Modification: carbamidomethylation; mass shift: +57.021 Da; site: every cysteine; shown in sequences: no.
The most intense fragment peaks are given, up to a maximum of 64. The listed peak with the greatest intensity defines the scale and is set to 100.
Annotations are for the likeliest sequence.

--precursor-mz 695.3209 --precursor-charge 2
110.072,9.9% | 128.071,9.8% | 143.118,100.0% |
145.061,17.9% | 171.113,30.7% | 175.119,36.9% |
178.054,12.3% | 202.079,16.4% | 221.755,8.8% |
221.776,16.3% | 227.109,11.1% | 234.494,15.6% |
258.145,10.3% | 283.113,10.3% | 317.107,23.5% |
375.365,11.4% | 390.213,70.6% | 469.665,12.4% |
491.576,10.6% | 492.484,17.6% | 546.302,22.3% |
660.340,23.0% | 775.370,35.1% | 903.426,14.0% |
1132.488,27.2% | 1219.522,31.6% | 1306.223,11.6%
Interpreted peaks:
y(1) +R	175.12
y(3) +SQ	390.21
y(5) +GV	546.30
y(6) +N	660.34
y(7) +D	775.37
y(8) +Q	903.43
y(11) +GGD	1132.49
y(12) +S	1219.52
b(2) +GI	171.11
b(3) +S	258.15
a(2)	143.12
SG internal	145.06
SGGD internal	317.11
Candidates:
1. GISGGDQDNGVSQR 65%
2. GLSGGDQDNGVSQR 30%
The sequence fits with Ile and with Leu.
Observed mass: 1388.627 Da

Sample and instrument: The proteins underwent trypsin digestion. Data acquired on Orbitrap Fusion. The peak lists were processed by MaxQuant, which moves fragments of known charge to their 1+ m/z.